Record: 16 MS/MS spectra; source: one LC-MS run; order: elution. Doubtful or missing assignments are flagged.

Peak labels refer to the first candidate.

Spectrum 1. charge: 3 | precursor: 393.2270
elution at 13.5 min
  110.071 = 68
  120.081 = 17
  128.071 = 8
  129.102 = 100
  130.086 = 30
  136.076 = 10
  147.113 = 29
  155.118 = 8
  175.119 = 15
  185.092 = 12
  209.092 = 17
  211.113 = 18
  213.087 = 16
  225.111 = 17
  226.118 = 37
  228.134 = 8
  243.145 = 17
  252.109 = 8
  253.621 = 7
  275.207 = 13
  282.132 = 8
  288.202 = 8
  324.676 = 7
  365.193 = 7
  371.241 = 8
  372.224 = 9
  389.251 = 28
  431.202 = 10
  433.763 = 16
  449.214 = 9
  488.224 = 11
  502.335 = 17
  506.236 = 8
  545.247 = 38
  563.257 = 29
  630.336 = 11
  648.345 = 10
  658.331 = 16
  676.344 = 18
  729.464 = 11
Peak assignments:
y1 +K: 147.113
y2 +K: 275.207
y3 +N: 389.251
y4 +I: 502.335
y7 +GGL: 729.464
y8++ +H: 433.763
b2 +[Delta:H(2)C(2)]-EG: 213.087
b4 +VH: 449.214
b4++: 225.111
b5 +G: 506.236
b5++: 253.621
b6 +G: 563.257
b6++: 282.132
b7 +L: 676.344
y1-H2O: 129.102
y1-NH3: 130.086
y3-H2O: 371.241
y3-NH3: 372.224
b4-H2O: 431.202
b5-H2O: 488.224
b6-H2O: 545.247
b7-H2O: 658.331
a1: 128.071
a2: 185.092
a7: 648.345
internal IN: 228.134
internal NK: 243.145
internal HGG: 252.109
internal HGGL: 365.193
imm. H: 110.071
Interpretation: [Delta:H(2)C(2)]-EGVHGGLINKK
Estimated confidence: 90%
Could also be: n/a
Theoretical neutral mass: 1176.6615 Da; Bonds covered: 9 of 10; Protein match: Profilin-1 (PFN1, P07737); Protein positions: 117-127; Observed mass: 1176.659 Da

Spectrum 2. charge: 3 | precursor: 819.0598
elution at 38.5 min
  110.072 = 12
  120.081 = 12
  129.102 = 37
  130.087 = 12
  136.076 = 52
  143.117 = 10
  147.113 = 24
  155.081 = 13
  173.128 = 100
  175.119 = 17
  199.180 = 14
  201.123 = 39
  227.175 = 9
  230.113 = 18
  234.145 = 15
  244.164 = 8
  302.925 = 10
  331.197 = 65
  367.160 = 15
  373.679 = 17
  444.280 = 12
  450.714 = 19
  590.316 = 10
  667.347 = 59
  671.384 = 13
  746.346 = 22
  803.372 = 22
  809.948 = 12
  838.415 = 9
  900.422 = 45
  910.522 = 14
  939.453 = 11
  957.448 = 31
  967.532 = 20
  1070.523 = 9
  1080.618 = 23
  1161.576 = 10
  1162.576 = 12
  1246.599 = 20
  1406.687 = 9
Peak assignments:
y1 +K: 147.113
y8: 746.346
y8++: 373.679
y9 +G: 803.372
y10 +P: 900.422
y10++: 450.714
y11 +G: 957.448
y12 +L: 1070.523
y1-H2O: 129.102
y1-NH3: 130.087
y2-NH3: 201.123
b3-H2O++: 120.081
imm. Y: 136.076
Interpretation: GKAENYELYSVELGPGPGGDMAAK picked at isotope +2
Estimated confidence: 65%
Could also be: GKAEN[Deamidated]YELYSVELGPGPGGDMAAK picked at isotope +1 25%
Protein match: Potassium-transporting ATPase alpha chain 1 (ATP4A, P20648); Protein positions: 2-25; Observed mass: 2454.158 Da (M+2 peak)

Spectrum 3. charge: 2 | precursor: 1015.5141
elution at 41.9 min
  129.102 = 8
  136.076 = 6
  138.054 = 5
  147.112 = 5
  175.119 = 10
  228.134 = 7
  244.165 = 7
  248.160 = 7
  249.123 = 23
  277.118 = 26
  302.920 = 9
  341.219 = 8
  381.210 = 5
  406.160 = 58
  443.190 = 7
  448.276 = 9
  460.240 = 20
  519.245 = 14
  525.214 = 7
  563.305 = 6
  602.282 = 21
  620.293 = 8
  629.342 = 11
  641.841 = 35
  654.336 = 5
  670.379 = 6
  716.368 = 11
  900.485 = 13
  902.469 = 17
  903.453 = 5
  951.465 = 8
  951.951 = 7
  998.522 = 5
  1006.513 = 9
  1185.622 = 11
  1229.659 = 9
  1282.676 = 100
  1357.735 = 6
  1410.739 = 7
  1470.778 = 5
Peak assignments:
y1 +R: 175.119
y7: 900.485
y10 +SQ[Deamidated]L: 1229.659
y12 +LQ: 1470.778
y9-NH3++: 563.305
prec-H2O++: 1006.513
Interpretation: QQMTALQSQ[Deamidated]LQQVQLER
Estimated confidence: 20%
Could also be: VSYNVGPGFTGNFSTQKVK 20%
Observed mass: 2029.014 Da

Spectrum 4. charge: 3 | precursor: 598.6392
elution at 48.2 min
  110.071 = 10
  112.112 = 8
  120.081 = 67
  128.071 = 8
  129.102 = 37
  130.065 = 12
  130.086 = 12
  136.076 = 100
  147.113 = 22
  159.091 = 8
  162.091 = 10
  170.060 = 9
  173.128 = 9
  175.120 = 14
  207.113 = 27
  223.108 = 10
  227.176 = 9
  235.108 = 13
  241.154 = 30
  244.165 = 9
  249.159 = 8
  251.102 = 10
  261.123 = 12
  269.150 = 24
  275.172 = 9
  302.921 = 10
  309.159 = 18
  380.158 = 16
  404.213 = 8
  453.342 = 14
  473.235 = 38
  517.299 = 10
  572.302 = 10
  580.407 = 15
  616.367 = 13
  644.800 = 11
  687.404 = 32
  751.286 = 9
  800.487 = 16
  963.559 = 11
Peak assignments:
y1 +K: 147.113
y4 +PND: 473.235
y5 +V: 572.302
b2 +[Delta:H(2)C(2)]-IE: 269.150
y1-H2O: 129.102
y1-NH3: 130.086
a1: 112.112
a2: 241.154
a3: 404.213
imm. F: 120.081
imm. Y: 136.076
Interpretation: [Delta:H(2)C(2)]-IEYDTFGELKVPNDK
Estimated confidence: 40%
Could also be: n/a
Observed mass: 1792.896 Da

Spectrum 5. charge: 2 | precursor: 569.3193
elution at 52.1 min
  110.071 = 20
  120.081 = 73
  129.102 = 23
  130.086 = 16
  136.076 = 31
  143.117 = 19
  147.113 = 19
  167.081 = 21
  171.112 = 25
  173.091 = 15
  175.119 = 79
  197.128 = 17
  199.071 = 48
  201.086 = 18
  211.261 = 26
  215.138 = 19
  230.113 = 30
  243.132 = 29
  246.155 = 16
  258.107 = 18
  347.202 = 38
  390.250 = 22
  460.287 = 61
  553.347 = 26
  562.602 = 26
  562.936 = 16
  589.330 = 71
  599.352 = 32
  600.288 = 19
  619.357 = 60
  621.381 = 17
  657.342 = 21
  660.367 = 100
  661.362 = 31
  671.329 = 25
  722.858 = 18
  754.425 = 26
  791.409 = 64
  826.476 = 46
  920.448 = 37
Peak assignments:
y1 +R: 175.119
y5: 599.352
y8 +GGL: 826.476
b2 +[Delta:H(2)C(2)]-DG: 199.071
Interpretation: [Delta:H(2)C(2)]-DGLGGLPDIVR
Estimated confidence: 35%
Could also be: n/a
Observed mass: 1136.624 Da

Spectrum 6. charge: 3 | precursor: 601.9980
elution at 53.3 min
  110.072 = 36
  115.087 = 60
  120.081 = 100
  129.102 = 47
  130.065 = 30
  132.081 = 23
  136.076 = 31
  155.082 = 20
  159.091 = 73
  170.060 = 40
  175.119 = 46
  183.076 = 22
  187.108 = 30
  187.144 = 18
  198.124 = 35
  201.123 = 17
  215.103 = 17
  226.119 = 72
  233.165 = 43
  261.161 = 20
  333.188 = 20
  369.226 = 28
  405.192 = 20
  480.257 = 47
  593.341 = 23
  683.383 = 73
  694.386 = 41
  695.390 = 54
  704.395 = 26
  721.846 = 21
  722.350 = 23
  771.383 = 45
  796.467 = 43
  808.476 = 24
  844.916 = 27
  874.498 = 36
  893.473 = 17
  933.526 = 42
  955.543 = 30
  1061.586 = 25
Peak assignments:
y1 +R: 175.119
y3 +PP: 369.226
y6 +SLN: 683.383
y7 +I: 796.467
y8 +H: 933.526
y9 +Q: 1061.586
b2 +[Delta:H(2)C(2)]-AQ: 226.119
y6-H2O++: 333.188
a2: 198.124
internal IS: 201.123
internal WFA: 405.192
imm. H: 110.072
imm. F: 120.081
imm. W: 159.091
Interpretation: [Delta:H(2)C(2)]-AQWFAIQHISLNPPR
Estimated confidence: 85%
Could also be: n/a
Theoretical neutral mass: 1802.9580 Da; Bonds covered: 7 of 14; Protein match: Eosinophil cationic protein (RNASE3, P12724); Protein positions: 35-49; Observed mass: 1802.972 Da

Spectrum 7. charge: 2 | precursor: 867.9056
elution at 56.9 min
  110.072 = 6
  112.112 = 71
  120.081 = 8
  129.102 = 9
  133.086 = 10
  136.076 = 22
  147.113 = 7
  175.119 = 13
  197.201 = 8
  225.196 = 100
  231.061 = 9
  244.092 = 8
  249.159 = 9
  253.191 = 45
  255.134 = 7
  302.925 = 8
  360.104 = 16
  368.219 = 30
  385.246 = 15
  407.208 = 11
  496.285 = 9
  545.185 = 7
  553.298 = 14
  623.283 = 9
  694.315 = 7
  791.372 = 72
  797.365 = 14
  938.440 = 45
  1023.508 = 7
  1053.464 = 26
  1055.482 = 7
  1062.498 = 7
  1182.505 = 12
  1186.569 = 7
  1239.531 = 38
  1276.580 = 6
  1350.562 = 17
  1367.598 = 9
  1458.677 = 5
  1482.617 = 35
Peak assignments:
y1 +R: 175.119
y3 +MT: 407.208
y5 +SE: 623.283
y6 +A: 694.315
y7 +P: 791.372
y8 +F: 938.440
y9 +D: 1053.464
y10 +E: 1182.505
y11 +G: 1239.531
y12 +Q: 1367.598
y13 +D: 1482.617
b2 +[Delta:H(2)C(2)]-IL: 253.191
b3 +D: 368.219
b5 +QG: 553.298
b7 +ED: 797.365
y12-NH3: 1350.562
a1: 112.112
a2: 225.196
internal DQ: 244.092
imm. F: 120.081
Interpretation: [Delta:H(2)C(2)]-ILDQGEDFPASEMTR
Estimated confidence: 85%
Could also be: n/a
Theoretical neutral mass: 1733.7931 Da; Bonds covered: 11 of 14; Protein match: Endoplasmic reticulum resident protein 29 (ERP29, P30040); Protein positions: 209-223; Observed mass: 1733.797 Da

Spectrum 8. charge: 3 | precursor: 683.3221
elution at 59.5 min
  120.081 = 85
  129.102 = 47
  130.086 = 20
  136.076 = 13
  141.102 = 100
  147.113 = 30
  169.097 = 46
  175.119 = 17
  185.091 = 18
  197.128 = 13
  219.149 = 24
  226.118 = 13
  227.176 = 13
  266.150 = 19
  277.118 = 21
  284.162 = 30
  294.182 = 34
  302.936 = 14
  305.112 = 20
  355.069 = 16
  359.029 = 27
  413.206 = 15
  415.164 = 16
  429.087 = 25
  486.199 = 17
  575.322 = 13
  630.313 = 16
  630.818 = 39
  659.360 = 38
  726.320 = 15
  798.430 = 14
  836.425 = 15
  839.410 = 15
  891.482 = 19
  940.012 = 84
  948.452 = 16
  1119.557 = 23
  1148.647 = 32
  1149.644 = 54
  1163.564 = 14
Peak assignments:
y1 +R: 175.119
y6: 836.425
y8 +PW: 1119.557
b4: 415.164
b5 +A: 486.199
a2: 185.091
imm. Y: 136.076
Interpretation: [Delta:H(2)C(2)]-EGMAALQSDPWQQELYR
Estimated confidence: 35%
Could also be: n/a
Observed mass: 2046.944 Da

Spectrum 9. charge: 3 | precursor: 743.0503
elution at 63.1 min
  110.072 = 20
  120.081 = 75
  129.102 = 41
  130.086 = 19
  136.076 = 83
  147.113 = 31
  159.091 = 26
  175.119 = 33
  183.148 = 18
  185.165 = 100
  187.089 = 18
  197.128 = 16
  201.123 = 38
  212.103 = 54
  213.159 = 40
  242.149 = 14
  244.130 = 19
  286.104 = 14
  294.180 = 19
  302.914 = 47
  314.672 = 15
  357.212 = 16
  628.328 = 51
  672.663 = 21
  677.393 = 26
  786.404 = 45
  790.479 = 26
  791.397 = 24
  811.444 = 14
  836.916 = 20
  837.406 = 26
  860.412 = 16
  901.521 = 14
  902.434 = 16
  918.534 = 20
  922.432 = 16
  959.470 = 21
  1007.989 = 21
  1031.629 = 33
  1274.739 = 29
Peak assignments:
y1 +K: 147.113
y7: 811.444
y14++: 786.404
y15++ +T: 836.916
y16++ +M: 902.434
y17++ +N: 959.470
y18++ +P: 1007.989
b2 +LV: 213.159
y1-H2O: 129.102
y1-NH3: 130.086
a2: 185.165
imm. Y: 136.076
Interpretation: LVPNMTPEVVGEQVTSYLTK with a sodium ion in place of a proton (+21.982 Da); the site is not settled
Estimated confidence: 40%
Could also be: n/a
Observed mass: 2226.129 Da

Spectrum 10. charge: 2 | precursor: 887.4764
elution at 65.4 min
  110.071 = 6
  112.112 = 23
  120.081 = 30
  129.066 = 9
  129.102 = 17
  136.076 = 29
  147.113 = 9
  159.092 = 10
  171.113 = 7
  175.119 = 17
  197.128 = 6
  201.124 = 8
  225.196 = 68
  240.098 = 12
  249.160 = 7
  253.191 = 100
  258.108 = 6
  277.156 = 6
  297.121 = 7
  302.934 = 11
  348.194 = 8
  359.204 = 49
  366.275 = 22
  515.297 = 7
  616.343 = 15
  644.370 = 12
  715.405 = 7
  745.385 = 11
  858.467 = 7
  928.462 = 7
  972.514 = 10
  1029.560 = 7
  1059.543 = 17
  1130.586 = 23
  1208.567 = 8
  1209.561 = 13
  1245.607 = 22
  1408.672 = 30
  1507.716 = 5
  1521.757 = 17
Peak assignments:
y1 +R: 175.119
y9: 972.514
y10 +S: 1059.543
y11 +A: 1130.586
y12 +D: 1245.607
y13 +Y: 1408.672
y14 +I: 1521.757
b2 +[Delta:H(2)C(2)]-LL: 253.191
b3 +I: 366.275
b5 +YD: 644.370
b6 +A: 715.405
a1: 112.112
a2: 225.196
internal GI: 171.113
internal IY-CO: 249.160
internal IY: 277.156
imm. Y: 136.076
Interpretation: [Delta:H(2)C(2)]-LLIYDASSRATGIPDR
Estimated confidence: 40%
Could also be: n/a
Observed mass: 1772.938 Da

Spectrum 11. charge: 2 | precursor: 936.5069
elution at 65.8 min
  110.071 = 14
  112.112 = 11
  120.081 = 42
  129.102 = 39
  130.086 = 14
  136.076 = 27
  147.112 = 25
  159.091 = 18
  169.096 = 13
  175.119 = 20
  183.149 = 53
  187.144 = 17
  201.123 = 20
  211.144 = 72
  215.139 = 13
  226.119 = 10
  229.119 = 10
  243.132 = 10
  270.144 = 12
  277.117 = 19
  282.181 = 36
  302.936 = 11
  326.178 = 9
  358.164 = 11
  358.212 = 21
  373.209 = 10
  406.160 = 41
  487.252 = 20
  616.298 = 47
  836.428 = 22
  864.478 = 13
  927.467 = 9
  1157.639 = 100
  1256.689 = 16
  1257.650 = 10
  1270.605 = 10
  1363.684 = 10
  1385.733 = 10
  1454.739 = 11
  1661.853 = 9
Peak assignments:
y1 +K: 147.112
y10: 1157.639
y11 +V: 1256.689
y12 +E: 1385.733
y14 +FE: 1661.853
b2 +[Delta:H(2)C(2)]-AL: 211.144
b3 +F: 358.212
b4 +E: 487.252
b5 +E: 616.298
y1-H2O: 129.102
y1-NH3: 130.086
a2: 183.149
internal LT-CO: 187.144
internal EV-CO: 201.123
internal LT: 215.139
internal EV: 229.119
internal EL: 243.132
internal FE: 277.117
internal FEE: 406.160
imm. F: 120.081
Interpretation: [Delta:H(2)C(2)]-ALFEEVPELLTEAEKK
Estimated confidence: 35%
Could also be: n/a
Observed mass: 1870.999 Da

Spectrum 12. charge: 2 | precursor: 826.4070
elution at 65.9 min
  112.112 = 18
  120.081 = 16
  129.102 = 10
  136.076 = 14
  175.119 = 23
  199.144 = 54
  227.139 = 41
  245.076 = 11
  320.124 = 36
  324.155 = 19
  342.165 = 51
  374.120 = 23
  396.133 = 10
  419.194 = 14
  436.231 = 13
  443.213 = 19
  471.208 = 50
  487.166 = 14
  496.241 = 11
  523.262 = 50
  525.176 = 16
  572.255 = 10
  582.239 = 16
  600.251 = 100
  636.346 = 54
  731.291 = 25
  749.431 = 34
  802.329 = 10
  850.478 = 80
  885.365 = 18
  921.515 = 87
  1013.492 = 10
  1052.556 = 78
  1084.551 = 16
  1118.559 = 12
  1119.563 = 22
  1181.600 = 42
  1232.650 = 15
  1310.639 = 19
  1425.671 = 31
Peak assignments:
y1 +R: 175.119
y3 +FN: 436.231
y4 +S: 523.262
y5 +L: 636.346
y6 +I: 749.431
y7 +T: 850.478
y8 +A: 921.515
y9 +M: 1052.556
y10 +E: 1181.600
y11 +E: 1310.639
y12 +D: 1425.671
b2 +[Delta:H(2)C(2)]-LS: 227.139
b3 +D: 342.165
b4 +E: 471.208
b5 +E: 600.251
b6 +M: 731.291
b7 +A: 802.329
b3-H2O: 324.155
b5-H2O: 582.239
b8-H2O: 885.365
a1: 112.112
a2: 199.144
a4: 443.213
a5: 572.255
internal DE: 245.076
internal DEE: 374.120
imm. F: 120.081
Interpretation: [Delta:H(2)C(2)]-LSDEEMATILSFNR
Estimated confidence: 85%
Could also be: n/a
Theoretical neutral mass: 1650.7923 Da; Bonds covered: 11 of 13; Observed mass: 1650.799 Da

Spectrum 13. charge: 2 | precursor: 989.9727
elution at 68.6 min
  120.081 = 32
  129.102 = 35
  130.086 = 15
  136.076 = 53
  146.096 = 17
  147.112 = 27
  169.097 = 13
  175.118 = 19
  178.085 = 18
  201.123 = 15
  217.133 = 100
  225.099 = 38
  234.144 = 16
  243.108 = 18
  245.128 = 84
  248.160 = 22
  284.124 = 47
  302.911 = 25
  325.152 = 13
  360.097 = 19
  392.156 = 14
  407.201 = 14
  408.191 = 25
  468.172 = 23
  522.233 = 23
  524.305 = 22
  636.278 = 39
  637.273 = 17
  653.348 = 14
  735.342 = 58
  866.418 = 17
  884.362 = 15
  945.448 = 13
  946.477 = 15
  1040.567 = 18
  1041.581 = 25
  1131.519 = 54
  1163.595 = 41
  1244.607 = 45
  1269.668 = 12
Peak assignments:
y1 +K: 147.112
y2 +T: 248.160
y4 +YI: 524.305
y5 +E: 653.348
y7 +YE: 945.448
y9 +GE: 1131.519
y10 +L: 1244.607
b2 +[Delta:H(2)C(2)]-AF: 245.128
b3 +Y: 408.191
b4 +N: 522.233
b5 +N: 636.278
b6 +V: 735.342
y1-H2O: 129.102
y1-NH3: 130.086
a2: 217.133
internal YNN: 392.156
imm. F: 120.081
imm. Y: 136.076
Interpretation: [Delta:H(2)C(2)]-AFYNNVLGEYEEYITK
Estimated confidence: 90%
Could also be: n/a
Theoretical neutral mass: 1977.9360 Da; Bonds covered: 11 of 15; Protein match: Ornithine aminotransferase, mitochondrial (OAT, P04181); Protein positions: 114-129; Observed mass: 1977.931 Da

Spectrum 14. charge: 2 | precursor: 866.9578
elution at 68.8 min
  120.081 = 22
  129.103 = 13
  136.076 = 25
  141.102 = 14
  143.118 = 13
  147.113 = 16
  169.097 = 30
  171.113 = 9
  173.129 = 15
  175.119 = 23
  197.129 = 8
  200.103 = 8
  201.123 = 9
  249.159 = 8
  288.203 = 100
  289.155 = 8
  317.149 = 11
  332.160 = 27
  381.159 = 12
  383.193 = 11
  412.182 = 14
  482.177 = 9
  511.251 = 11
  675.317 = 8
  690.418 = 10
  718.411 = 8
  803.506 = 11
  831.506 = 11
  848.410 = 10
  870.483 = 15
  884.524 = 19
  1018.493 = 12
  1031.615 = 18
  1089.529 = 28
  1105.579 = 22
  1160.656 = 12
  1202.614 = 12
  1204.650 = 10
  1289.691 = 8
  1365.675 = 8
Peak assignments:
y1 +R: 175.119
y6: 690.418
y7 +L: 803.506
y9 +S[Formyl]I: 1031.615
y10 +E: 1160.656
y11 +E: 1289.691
b2 +GL: 171.113
a2: 143.118
Interpretation: GLGTDEES[Formyl]ILTLLTSR
Estimated confidence: 15%
Could also be: GLGTDEESILTLLTS[Formyl]R 10%; GLGTDEESILTLLT[Formyl]SR 5%; GLGTDEESILT[Formyl]LLTSR 5%
Observed mass: 1731.901 Da

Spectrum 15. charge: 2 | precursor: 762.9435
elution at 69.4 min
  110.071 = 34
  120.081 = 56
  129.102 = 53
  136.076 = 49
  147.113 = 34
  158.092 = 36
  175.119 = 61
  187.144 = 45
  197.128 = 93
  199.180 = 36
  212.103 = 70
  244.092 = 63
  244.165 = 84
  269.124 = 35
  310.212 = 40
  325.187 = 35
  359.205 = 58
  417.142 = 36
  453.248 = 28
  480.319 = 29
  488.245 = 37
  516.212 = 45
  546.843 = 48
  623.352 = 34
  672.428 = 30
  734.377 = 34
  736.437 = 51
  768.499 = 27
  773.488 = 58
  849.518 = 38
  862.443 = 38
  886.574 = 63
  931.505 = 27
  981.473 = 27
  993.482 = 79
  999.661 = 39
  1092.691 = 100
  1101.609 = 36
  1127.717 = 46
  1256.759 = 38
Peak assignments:
y1 +R: 175.119
y7: 773.488
y8 +L: 886.574
y9 +L: 999.661
y10 +Q: 1127.717
y11 +E: 1256.759
b2 +[Delta:H(2)C(2)]-NQ: 269.124
y1-NH3: 158.092
b6-H2O: 734.377
Interpretation: [Delta:H(2)C(2)]-NQEQLLTLASILR
Estimated confidence: 85%
Could also be: n/a
Theoretical neutral mass: 1523.8671 Da; Bonds covered: 6 of 12; Protein match: Heme-binding protein 2 (HEBP2, Q9Y5Z4); Protein positions: 151-163; Observed mass: 1523.872 Da

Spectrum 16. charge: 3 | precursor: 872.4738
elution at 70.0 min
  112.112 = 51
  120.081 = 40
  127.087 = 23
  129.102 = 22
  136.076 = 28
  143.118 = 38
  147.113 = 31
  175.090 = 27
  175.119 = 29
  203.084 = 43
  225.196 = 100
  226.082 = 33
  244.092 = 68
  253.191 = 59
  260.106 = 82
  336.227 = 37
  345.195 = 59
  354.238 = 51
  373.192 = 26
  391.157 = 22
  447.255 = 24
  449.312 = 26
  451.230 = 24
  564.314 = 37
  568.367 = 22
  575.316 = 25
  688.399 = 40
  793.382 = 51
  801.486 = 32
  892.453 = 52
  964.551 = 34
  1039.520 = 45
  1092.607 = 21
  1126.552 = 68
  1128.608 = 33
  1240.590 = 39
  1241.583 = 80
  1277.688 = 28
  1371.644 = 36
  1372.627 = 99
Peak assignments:
y1 +K: 147.113
y4 +NSV: 447.255
y5 +Q: 575.316
y6 +L: 688.399
y7 +L: 801.486
y8 +Y: 964.551
y9 +Q: 1092.607
y11 +NA: 1277.688
b2 +[Delta:H(2)C(2)]-II: 253.191
b3 +T: 354.238
b5 +IT: 568.367
y1-H2O: 129.102
b3-H2O: 336.227
b4-H2O: 449.312
a1: 112.112
a2: 225.196
imm. Y: 136.076
Interpretation: [Delta:H(2)C(2)]-IITITGTQDQIQNAQYLLQNSVK
Estimated confidence: 90%
Could also be: n/a
Theoretical neutral mass: 2614.3966 Da; Bonds covered: 11 of 22; Protein match: Heterogeneous nuclear ribonucleoprotein K (HNRNPK, P61978); Protein positions: 434-456; Observed mass: 2614.400 Da

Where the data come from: This one is from Homo sapiens. Recorded for this sample: extract: 3-10 kDa ultrafiltration fraction. The proteins were cleaved with trypsin. Tandem mass spectra were obtained on Orbitrap Fusion Lumos by means of HCD fragmentation.